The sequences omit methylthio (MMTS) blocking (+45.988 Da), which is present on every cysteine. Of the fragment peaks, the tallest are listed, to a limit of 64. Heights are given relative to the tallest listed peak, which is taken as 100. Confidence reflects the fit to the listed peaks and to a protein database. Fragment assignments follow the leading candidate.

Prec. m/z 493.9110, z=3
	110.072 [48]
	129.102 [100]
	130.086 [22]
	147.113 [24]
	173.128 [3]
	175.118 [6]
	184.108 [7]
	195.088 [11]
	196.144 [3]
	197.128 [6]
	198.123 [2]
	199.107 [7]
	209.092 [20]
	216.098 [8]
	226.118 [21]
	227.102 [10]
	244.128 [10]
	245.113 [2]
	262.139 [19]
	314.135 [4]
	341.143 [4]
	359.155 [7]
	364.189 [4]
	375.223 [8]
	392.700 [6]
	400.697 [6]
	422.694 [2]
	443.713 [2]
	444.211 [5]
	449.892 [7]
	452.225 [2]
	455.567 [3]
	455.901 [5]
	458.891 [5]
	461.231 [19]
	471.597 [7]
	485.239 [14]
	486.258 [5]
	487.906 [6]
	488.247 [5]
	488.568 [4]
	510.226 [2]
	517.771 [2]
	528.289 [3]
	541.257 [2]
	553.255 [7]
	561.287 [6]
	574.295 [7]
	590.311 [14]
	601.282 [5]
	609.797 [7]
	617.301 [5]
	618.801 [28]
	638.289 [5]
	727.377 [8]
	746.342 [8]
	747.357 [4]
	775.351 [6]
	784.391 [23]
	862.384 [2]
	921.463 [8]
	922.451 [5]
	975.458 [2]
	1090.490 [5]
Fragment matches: y1 (147.11), y2 (262.14), y3 (375.22), y5 (590.31), y6 (727.38), y6 2+ (364.19), y7 (784.39), y7 2+ (392.70), y8 2+ (461.23), y9 2+ (517.77), y10 2+ (561.29), y11 2+ (618.80), y12 3+ (455.57), b2 (244.13), b3 (359.16), b10 2+ (553.26), b11 2+ (609.80), y1-H2O (129.10), y1-NH3 (130.09), y2-NH3 (245.11), y4-NH3 (486.26), y8-H2O 2+ (452.23), b2-H2O (226.12), b2-NH3 (227.10), b3-H2O (341.14), b5-H2O (541.26), b11-NH3 2+ (601.28), p-H2O 3+ (487.91), HG internal (195.09), SQ internal (216.10), SQLD internal (444.21), H immonium (110.07)
Best hit: DKDSIHGHSQLDK, 99%
Elemental formula: C61H98N20O23 | Calculated monoisotopic mass: 1478.7114 Da | Mass error: -0.1 ppm | Share of listed intensity explained: 71% | Cleavages seen: 11 of 12 | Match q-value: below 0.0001 | Species: Homo sapiens

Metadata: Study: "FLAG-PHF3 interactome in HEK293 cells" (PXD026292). Sampled organism(s): Homo sapiens. Sample details: strain: HEK293T; material: cells (anti-FLAG immunoprecipitate); treatment: empty vector control; time: 48 h after transfection; extract: glycine eluate, trypsin digest. The digest was prepared with trypsin. The mass spectrometer used was Q Exactive, with HCD as the fragmentation method.